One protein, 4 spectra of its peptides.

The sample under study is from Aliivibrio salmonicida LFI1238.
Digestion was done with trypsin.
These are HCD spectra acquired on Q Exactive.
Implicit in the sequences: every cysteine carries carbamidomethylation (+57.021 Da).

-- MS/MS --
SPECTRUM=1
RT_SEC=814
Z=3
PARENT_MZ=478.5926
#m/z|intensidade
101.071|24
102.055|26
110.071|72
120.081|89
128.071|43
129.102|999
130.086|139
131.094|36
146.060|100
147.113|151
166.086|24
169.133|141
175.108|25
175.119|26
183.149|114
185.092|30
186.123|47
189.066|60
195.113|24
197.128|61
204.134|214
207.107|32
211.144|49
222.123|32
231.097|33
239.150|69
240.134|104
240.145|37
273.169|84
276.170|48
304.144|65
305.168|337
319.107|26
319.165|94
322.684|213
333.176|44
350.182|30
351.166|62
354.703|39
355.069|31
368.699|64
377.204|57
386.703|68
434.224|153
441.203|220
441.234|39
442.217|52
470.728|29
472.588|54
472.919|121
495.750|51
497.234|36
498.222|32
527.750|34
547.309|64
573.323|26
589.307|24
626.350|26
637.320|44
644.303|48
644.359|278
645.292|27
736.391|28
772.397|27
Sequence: QKEEFKPITEGK, high
Labelled peaks:
ion	m/z
a1	101.071
Imm-E	102.055
b2-H2O(2+)	120.081
y1-H2O	129.102
y1-NH3	130.086
y1	147.113
b3-NH3(2+)	185.092
y2-H2O	186.123
y2	204.134
b2-H2O	239.150
b2-NH3	240.134
y6(2+)	322.684
y3	333.176
b6-H2O(2+)	386.703
y4	434.224
int PITE	441.234
prec-H2O(3+)	472.588
prec-NH3(3+)	472.919
b4-H2O	497.234
b4-NH3	498.222
y5	547.309
y10(2+)	589.307
y6-H2O	626.350
b5-H2O	644.303
y6	644.359
b5-NH3	645.292
b6-H2O	772.397

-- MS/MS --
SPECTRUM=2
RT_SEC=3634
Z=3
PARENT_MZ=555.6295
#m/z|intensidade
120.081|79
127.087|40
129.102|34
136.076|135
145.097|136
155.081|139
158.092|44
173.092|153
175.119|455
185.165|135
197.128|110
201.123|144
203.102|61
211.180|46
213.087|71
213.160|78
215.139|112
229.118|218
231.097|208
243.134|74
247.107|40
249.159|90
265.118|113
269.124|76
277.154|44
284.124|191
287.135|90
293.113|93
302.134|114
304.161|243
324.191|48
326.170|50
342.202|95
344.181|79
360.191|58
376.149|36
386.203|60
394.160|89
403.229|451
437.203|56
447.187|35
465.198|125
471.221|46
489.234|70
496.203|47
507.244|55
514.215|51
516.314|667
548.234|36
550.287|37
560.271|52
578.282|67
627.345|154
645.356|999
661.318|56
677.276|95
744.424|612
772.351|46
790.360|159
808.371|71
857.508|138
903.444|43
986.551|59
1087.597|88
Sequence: ATEYITEIVELVER, high
Labelled peaks:
ion	m/z
Imm-Y	136.076
a2	145.097
b2-H2O	155.081
y1-NH3	158.092
b2	173.092
y1	175.119
int IV-CO	185.165
int IT-H2O	197.128
int VE-CO	201.123
int TE-CO	203.102
int TE-H2O	213.087
int IV	213.160
int IT	215.139
int VE	229.118
int TE	231.097
int EI	243.134
int YI-CO	249.159
int EY-CO	265.118
int YI	277.154
b3-H2O	284.124
y2-NH3	287.135
int EY	293.113
b3	302.134
y2	304.161
int EIV-H2O	324.191
int ITE-H2O	326.170
int EIV	342.202
int ITE	344.181
int TEY-H2O	376.149
y3-NH3	386.203
int TEY	394.160
y3	403.229
a4	437.203
b4-H2O	447.187
b4	465.198
int TEYI	507.244
y4	516.314
a5	550.287
b5-H2O	560.271
b5	578.282
y5-H2O	627.345
y5	645.356
b6-H2O	661.318
y6	744.424
b7-H2O	790.360
b7	808.371
y7	857.508
b8-H2O	903.444
y8	986.551
y9	1087.597

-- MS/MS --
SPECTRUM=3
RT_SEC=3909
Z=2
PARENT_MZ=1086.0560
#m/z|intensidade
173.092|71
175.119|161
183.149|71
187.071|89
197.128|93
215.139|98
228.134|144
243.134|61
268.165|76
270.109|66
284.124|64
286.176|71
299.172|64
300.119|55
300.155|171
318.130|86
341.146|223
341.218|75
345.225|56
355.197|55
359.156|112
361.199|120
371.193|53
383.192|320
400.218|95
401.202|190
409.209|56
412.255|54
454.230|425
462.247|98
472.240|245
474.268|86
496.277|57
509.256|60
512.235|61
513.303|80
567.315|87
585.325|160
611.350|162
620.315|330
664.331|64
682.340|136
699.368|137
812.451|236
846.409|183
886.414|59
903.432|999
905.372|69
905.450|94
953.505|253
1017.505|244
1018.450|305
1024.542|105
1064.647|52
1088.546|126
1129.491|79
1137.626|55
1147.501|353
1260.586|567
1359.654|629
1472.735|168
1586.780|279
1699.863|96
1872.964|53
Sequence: DAITALNIVLEDGPEGTTWR, high
Labelled peaks:
ion	m/z
int TA	173.092
y1	175.119
b2	187.071
int IT-H2O	197.128
int IT	215.139
int LN	228.134
int LE	243.134
int AIT-H2O	268.165
int DGP	270.109
int GPE	284.124
int AIT	286.176
int ALN	299.172
b3	300.155
int GPEG	341.146
int LNI	341.218
y2	361.199
b4-H2O	383.192
int TALN	400.218
b4	401.202
int ALNI	412.255
b5-H2O	454.230
y3	462.247
b5	472.240
b6-H2O	567.315
b6	585.325
y5	620.315
b7-NH3	682.340
b7	699.368
b8	812.451
y7	846.409
y8-NH3	886.414
y8	903.432
y9	1018.450
y10-H2O	1129.491
y10	1147.501
y11	1260.586
y12	1359.654
y13	1472.735
y14	1586.780
y15	1699.863

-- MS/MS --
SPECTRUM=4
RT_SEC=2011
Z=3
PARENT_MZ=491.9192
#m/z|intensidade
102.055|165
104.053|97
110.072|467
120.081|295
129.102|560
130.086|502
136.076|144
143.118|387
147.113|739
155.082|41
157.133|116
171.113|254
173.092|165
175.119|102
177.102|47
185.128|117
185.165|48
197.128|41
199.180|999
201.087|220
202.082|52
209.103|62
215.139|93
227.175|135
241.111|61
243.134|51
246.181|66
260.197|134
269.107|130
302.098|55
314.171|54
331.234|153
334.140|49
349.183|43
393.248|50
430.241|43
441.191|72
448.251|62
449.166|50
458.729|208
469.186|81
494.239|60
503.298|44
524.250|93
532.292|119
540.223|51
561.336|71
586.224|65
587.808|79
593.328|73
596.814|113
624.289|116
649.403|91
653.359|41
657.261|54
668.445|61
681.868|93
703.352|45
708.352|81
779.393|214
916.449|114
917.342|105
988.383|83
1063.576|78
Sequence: LIAEMHADFDALK, high
Labelled peaks:
ion	m/z
Imm-E	102.055
Imm-M	104.053
Imm-H	110.072
Imm-F	120.081
y1-H2O	129.102
y1-NH3	130.086
y1	147.113
int IA-CO	157.133
int AE-CO	173.092
int IA	185.128
a2	199.180
int AE	201.087
int HA	209.103
b2	227.175
int MH-CO	241.111
y2	260.197
int MH	269.107
int IAE	314.171
y3	331.234
int ADF	334.140
int ADFD	449.166
y8(2+)	458.729
int AEMH	469.186
y9(2+)	524.250
y5	593.328
y11(2+)	624.289
y6	708.352
y7	779.393
y8	916.449

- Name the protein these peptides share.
  Cysteine--tRNA ligase (cysS, B6EH43).

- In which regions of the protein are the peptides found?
  QKEEFKPITEGK (11-22), LIAEMHADFDALK (92-104), ATEYITEIVELVER (114-127), DAITALNIVLEDGPEGTTWR (441-460).

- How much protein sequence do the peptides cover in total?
  The coverage comes to 59 of 462 residues, or 13%.